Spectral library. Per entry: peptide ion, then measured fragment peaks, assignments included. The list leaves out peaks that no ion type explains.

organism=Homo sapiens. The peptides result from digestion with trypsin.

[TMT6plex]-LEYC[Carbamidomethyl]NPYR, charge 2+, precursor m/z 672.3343
moz = 112.087 int = 14 id = immonium R-NH3
moz = 133.043 int = 15 id = immonium C(cam)
moz = 136.076 int = 28 id = immonium Y
moz = 158.092 int = 21 id = y1-NH3
moz = 175.119 int = 76 id = y1
moz = 230.170 int = 100 id = intact tag
moz = 233.128 int = 27 id = int. PY-CO
moz = 261.124 int = 16 id = int. PY
moz = 275.080 int = 11 id = int. C[Carbamidomethyl]N
moz = 315.260 int = 25 id = a1
moz = 321.156 int = 20 id = y2-NH3
moz = 324.102 int = 6 id = int. YC[Carbamidomethyl]
moz = 343.254 int = 31 id = b1
moz = 418.209 int = 52 id = y3-NH3
moz = 435.235 int = 33 id = y3
moz = 444.303 int = 12 id = a2
moz = 472.297 int = 68 id = b2
moz = 532.252 int = 24 id = y4-NH3
moz = 549.278 int = 11 id = y4
moz = 607.363 int = 12 id = a3
moz = 635.360 int = 36 id = b3
moz = 709.310 int = 12 id = y5
moz = 767.398 int = 20 id = a4
moz = 795.391 int = 38 id = b4
moz = 872.372 int = 36 id = y6
moz = 881.440 int = 17 id = a5
moz = 909.434 int = 71 id = b5
moz = 1001.413 int = 34 id = y7
How sure: firm, 99%

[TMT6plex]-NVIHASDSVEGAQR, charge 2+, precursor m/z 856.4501
moz = 110.071 int = 11 id = immonium H
moz = 175.119 int = 18 id = y1
moz = 230.171 int = 21 id = intact tag
moz = 344.212 int = 67 id = b1
moz = 415.288 int = 46 id = a2
moz = 431.235 int = 18 id = y4
moz = 443.280 int = 100 id = b2
moz = 556.364 int = 54 id = b3
moz = 693.419 int = 14 id = b4
moz = 746.376 int = 48 id = y7
moz = 948.431 int = 16 id = y9
moz = 1019.479 int = 12 id = y10
moz = 1156.535 int = 22 id = y11
How sure: firm, 99%

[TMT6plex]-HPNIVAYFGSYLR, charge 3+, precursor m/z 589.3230
moz = 110.071 int = 12 id = immonium H
moz = 120.081 int = 35 id = immonium F
moz = 136.076 int = 49 id = immonium Y
moz = 175.119 int = 31 id = y1
moz = 212.103 int = 19 id = int. PN
moz = 230.170 int = 43 id = intact tag
moz = 271.177 int = 11 id = y2-NH3
moz = 289.665 int = 36 id = b3²⁺
moz = 346.208 int = 9 id = b4²⁺
moz = 367.229 int = 100 id = b1
moz = 578.327 int = 41 id = b3
moz = 595.322 int = 45 id = y5
moz = 742.389 int = 37 id = y6
moz = 905.450 int = 19 id = y7
moz = 976.493 int = 51 id = y8
How sure: firm, 99%

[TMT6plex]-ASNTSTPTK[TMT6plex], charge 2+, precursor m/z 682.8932
moz = 230.170 int = 100 id = intact tag
moz = 273.213 int = 12 id = a1
moz = 301.208 int = 32 id = b1
moz = 376.277 int = 36 id = y1
moz = 502.281 int = 10 id = b3
moz = 574.373 int = 73 id = y3
moz = 575.337 int = 14 id = a4
moz = 603.327 int = 15 id = b4
moz = 675.423 int = 13 id = y4
moz = 690.362 int = 18 id = b5
moz = 762.451 int = 15 id = y5
moz = 763.419 int = 18 id = a6
moz = 773.393 int = 10 id = b6-H2O
moz = 791.408 int = 37 id = b6
How sure: firm, 99%